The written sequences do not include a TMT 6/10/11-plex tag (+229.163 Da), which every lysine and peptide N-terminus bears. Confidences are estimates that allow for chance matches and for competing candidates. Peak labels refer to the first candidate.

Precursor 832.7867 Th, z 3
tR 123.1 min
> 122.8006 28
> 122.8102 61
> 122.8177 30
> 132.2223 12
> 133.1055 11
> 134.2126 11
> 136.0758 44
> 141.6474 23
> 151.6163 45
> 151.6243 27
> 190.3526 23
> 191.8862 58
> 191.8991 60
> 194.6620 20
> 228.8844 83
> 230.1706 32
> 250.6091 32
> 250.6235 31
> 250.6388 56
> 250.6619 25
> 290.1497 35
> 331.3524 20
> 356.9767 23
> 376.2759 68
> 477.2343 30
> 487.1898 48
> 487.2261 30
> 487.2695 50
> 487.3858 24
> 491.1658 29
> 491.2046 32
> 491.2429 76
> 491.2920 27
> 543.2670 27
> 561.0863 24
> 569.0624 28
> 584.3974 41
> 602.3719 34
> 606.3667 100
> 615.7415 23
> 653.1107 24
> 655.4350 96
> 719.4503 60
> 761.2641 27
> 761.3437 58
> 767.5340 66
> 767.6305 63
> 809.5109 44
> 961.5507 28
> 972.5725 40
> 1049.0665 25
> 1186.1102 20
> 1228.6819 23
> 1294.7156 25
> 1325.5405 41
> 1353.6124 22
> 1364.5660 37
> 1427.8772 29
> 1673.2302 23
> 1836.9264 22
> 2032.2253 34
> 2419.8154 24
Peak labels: {"y1 +K": 376.2759, "y3 +TE": 606.3667, "y4 +L": 719.4503, "y7 +GGQ": 961.5507, "b4": 584.3974, "b5 +A": 655.4350, "b7 +PG": 809.5109, "b8 +Y": 972.5725, "Y immonium": 136.0758, "whole tag": 230.1706}
Interpretation: LIGAAPGYVGYDEGGQLTEK
Assignment confidence: 90%
Modified residues: only the fixed ones | Calculated mass: 2495.3313 Da | Backbone bonds with an ion: 8 of 19 | Measured neutral mass: 2495.338 Da | Order not shown by the fragments: L1-A4, P6-G7, V9-E13, G14-Q16, T18-E19

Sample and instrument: Sampled organism(s): Lacticaseibacillus rhamnosus. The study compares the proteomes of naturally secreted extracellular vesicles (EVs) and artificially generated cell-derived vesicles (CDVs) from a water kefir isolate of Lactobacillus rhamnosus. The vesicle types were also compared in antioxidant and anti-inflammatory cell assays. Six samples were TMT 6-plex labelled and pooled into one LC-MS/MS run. Enzymatic digestion was performed using trypsin. Ion dissociation was performed by HCD.